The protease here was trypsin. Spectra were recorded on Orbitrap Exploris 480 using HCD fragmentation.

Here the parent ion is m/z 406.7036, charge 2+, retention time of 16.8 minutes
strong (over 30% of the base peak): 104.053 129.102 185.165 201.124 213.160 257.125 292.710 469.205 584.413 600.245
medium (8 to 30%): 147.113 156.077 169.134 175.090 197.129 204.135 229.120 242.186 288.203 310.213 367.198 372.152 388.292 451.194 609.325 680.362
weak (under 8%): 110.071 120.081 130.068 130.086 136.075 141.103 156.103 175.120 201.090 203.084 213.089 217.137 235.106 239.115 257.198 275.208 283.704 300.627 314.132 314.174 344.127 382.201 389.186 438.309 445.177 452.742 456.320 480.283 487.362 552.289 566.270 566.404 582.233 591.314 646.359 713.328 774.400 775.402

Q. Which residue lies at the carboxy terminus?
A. The residue is histidine (H).

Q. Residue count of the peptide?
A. Residue count: 7.

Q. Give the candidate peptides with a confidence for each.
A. VLMPDTH - secure

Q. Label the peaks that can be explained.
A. y4 (469.205), a2 (185.165), M immonium (104.053), b2 (213.160), y5 (600.245), y2 (257.125), y1 (156.077), y4-H2O (451.194), y3 (372.152), y2-H2O (239.115), y5-H2O (582.233), internal MPDT (445.177), y4^2 (235.106), y6 (713.328), H immonium (110.071), internal PDT (314.132), internal MPD (344.127), y5^2 (300.627)

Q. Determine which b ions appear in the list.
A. b2.

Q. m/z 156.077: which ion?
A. The ion y1 gives the peak at m/z 156.077; it corresponds to the last residue (H), charge 1+.